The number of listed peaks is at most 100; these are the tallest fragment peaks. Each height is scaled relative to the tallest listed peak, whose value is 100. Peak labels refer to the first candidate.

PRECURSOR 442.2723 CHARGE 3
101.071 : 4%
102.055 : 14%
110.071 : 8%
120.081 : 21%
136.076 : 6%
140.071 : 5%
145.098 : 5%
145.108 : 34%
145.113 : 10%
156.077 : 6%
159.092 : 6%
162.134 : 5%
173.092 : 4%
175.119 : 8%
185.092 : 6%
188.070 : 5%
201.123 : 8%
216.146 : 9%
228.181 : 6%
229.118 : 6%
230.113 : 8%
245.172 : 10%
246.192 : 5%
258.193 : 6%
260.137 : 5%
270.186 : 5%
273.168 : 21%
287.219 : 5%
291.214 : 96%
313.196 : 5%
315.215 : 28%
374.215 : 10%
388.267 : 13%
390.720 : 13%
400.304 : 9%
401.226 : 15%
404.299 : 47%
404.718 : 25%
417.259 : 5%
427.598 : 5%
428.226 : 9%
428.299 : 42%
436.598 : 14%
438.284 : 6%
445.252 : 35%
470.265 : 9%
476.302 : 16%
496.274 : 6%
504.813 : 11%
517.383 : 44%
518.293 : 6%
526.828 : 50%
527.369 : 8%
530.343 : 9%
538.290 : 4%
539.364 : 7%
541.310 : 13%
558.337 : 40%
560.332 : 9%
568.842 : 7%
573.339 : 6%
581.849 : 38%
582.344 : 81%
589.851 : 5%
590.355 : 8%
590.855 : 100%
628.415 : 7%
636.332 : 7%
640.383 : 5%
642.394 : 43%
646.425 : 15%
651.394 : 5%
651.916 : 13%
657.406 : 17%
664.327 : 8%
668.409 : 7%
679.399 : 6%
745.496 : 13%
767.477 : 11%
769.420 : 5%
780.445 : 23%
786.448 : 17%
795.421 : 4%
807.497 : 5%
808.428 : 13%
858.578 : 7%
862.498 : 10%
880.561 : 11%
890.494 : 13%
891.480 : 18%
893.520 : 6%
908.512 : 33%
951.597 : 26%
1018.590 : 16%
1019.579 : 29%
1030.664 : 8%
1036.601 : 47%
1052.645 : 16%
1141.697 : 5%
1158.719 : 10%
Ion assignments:
101.07: imm(Q)
120.08: imm(F)
145.11: whole tag
245.17: a1+
273.17: b1+
291.21: y1+
374.22: b2+
404.30: y2+
436.60: precursor-NH3+++
476.30: y7++
526.83: y8++
951.60: y7+
1052.65: y8+
ID: (itraq4)-QTFITSVIK(itraq4) (moderate, 65%); alternatively something else (very weak, 35%)
Measured neutral mass: 1323.795 Da

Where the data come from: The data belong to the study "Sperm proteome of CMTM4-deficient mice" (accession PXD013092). The sample analysed here came from Mus musculus. Digestion enzyme: trypsin. The data come from Q Exactive.